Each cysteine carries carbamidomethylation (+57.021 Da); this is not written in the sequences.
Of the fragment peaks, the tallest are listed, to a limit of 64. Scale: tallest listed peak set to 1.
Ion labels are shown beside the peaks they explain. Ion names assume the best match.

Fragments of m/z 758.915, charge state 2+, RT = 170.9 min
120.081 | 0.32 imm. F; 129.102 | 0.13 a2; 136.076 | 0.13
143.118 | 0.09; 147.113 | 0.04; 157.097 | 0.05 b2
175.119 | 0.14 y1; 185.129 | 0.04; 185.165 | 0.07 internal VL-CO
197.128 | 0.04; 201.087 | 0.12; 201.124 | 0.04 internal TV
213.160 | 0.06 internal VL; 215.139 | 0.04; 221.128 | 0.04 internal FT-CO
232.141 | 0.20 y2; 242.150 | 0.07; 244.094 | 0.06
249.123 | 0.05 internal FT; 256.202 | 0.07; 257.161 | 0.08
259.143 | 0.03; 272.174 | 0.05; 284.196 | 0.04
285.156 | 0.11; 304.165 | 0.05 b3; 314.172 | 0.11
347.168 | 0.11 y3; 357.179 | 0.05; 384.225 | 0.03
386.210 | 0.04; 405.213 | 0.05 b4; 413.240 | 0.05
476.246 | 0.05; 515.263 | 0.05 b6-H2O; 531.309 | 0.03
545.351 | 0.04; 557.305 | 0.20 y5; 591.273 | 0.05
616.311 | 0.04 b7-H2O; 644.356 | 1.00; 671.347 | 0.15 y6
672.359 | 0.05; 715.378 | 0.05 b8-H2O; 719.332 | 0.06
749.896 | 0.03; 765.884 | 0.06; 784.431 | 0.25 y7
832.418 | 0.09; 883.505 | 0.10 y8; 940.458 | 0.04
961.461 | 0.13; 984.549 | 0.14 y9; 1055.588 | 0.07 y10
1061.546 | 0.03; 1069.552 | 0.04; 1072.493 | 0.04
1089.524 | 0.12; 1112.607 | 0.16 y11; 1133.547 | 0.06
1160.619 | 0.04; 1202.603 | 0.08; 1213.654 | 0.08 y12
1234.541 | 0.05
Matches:
1. GVFTGATVLNPLN(deam)GR (99%)
Calculated mass: 1515.8045 Da
Intensity explained: 43%
Measured neutral mass: 1515.815 Da
Order not shown by the fragments: G1-V2, P11-L12

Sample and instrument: Experimental condition: organism: Synechococcus; treatment: cyanophage infection. Protease: trypsin. Spectra from Q Exactive, fragmentation method HCD.